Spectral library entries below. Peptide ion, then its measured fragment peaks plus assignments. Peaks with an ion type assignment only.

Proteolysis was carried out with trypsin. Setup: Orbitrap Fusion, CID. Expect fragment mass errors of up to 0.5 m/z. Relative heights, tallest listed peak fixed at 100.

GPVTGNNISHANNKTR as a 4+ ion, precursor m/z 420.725
155.1 = 13% b2,
175.1 = 3% y1,
226.2 = 6% a3,
254.1 = 13% b3,
355.2 = 8% b4,
442.8 = 32% y12+++,
464.5 = 36% y8++,
476.4 = 100% y13+++,
509.4 = 40% y14+++,
520.8 = 4% y9++,
578.0 = 3% y10++,
640.3 = 5% b7,
663.6 = 9% y12++,
714.0 = 4% y13++
Certainty: secure

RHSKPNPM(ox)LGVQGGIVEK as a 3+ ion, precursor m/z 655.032
509.3 = 21% b4,
539.5 = 21% b9++,
602.4 = 42% y6,
622.5 = 80% y12++,
720.3 = 40% b6,
730.4 = 25% y7,
738.6 = 39% b14++,
795.1 = 100% b15++,
886.5 = 82% y9,
887.6 = 25% y9 isotope,
904.2 = 30% y17++,
909.2 = 52% b17++,
999.6 = 25% y10
Certainty: secure

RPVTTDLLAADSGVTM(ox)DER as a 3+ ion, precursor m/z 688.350
419.1 = 17% y3,
448.9 = 18% b8++,
484.5 = 72% b9++,
520.0 = 48% b10++,
566.3 = 45% y4,
577.6 = 41% b11++,
621.0 = 84% b12++,
649.5 = 27% b13++ or y5-H2O,
667.3 = 100% y5,
668.3 = 38% y5 isotope,
670.5 = 24% b6,
749.4 = 21% b15++ or y6-NH3,
766.3 = 52% y6,
783.5 = 15% b7,
823.5 = 60% y7,
824.4 = 22% y7 isotope,
896.6 = 19% b8,
1025.4 = 20% y9
Certainty: secure

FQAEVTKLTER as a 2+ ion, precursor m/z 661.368
259.1 = 10% b2-NH3,
276.1 = 45% b2,
347.2 = 13% b3,
405.2 = 17% y3,
476.3 = 13% b4,
518.3 = 35% y4,
524.0 = 83% y9++,
547.2 = 13% a5,
588.0 = 27% y10++,
646.4 = 27% y5,
647.5 = 11% y5 isotope,
652.7 = 45% prec-H2O++,
729.5 = 24% y6-H2O,
747.5 = 78% y6,
748.5 = 25% y6 isotope,
846.5 = 46% y7,
847.6 = 18% y7 isotope,
917.5 = 10% b8,
975.5 = 33% y8,
976.5 = 16% y8 isotope,
1046.6 = 100% y9,
1047.6 = 42% y9 isotope
Certainty: secure

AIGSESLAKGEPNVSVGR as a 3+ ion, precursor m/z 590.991
364.8 = 32% y7++,
418.3 = 14% y4,
571.2 = 10% b12++,
614.1 = 11% y12++,
657.7 = 18% y13++,
722.2 = 15% y14++,
728.4 = 19% y7,
794.2 = 100% y16++,
1043.6 = 9% b11
Certainty: secure

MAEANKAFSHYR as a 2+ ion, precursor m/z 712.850
511.9 = 28% y8++,
517.2 = 43% b5,
562.3 = 61% y4,
611.9 = 53% y10++,
645.4 = 19% b6,
647.3 = 73% y11++,
704.0 = 43% prec-H2O++,
780.4 = 100% y6,
781.5 = 35% y6 isotope,
908.5 = 54% y7,
1022.5 = 32% y8,
1023.6 = 22% y8 isotope,
1093.7 = 21% y9
Certainty: secure